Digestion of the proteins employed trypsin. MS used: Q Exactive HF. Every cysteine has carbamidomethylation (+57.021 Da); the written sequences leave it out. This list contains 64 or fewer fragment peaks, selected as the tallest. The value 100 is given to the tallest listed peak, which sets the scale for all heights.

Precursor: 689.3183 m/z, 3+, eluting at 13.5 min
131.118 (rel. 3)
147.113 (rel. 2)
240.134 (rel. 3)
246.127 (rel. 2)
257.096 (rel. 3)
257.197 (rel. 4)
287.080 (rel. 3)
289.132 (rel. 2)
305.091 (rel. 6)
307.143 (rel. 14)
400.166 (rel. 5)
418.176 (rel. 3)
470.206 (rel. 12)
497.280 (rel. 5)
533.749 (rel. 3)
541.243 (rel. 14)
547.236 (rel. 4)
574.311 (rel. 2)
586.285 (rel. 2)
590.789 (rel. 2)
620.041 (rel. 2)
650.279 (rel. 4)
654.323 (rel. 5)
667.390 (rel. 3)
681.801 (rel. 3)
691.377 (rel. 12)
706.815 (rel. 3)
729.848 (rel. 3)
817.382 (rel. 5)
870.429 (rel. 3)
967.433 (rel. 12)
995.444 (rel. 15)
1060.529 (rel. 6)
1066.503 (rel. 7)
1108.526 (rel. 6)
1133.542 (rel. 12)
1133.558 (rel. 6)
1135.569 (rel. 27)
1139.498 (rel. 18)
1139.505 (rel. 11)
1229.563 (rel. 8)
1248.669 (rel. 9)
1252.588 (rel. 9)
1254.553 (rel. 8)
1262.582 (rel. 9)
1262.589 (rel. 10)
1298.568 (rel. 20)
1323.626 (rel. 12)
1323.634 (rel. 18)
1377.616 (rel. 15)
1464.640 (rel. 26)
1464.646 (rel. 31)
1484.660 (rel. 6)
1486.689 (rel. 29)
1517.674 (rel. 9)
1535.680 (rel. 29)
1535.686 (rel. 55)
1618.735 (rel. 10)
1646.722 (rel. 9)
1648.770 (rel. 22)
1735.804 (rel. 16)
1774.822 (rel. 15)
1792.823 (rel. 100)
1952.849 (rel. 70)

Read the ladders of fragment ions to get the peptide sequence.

The precursor's neutral mass is 2064.933 Da, given m/z 689.3183 and charge 3+.

y-ion ladder, read starting at the C-terminus, from H2O plus a proton (19.018):
y1 147.113: +128.095 = K
y2 307.143: +160.030 = C(+57.02)
y3 470.206: +163.063 = Y
y4 541.243: +71.037 = A
y5 654.323: +113.080 = L/I
y ion 1133.558: +479.235 = an unread stretch
y ion 1262.589: +129.031 = E
y ion 1377.616: +115.027 = D
y ion 1464.646: +87.030 = S
y ion 1535.686: +71.040 = A
y ion 1648.770: +113.084 = L/I
y ion 1735.804: +87.034 = S
y ion 1792.823: +57.019 = G
y ion 1952.849: +160.026 = C(+57.02)
Whole peptide (MH+) minus the last y ion: 113.09 = L/I

Combined: LCGSLASDE<gap 479.235>LAYCK. These steps give only the mass of each gap. L = Leu or Ile.

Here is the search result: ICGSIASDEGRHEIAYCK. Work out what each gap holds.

GRHE accounts for the 479.235 gap (calc. 479.224).
Total: 2064.936 Da calculated, 2064.933 Da from the precursor.

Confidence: very high
Annotated peaks: 147.113 is y1+; 246.127 is a2+; 287.080 is int. CGS-H2O; 289.132 is y2-H2O+; 305.091 is int. CGS; 307.143 is y2+; 400.166 is b4-H2O+; 418.176 is b4+; 470.206 is y3+; 541.243 is y4+; 654.323 is y5+; 706.815 is b13++; 1133.558 is y9+; 1262.589 is y10+; 1377.616 is y11+; 1464.646 is y12+; 1517.674 is y13-H2O+; 1535.686 is y13+; 1648.770 is y14+; 1735.804 is y15+; 1774.822 is y16-H2O+; 1792.823 is y16+; 1952.849 is y17+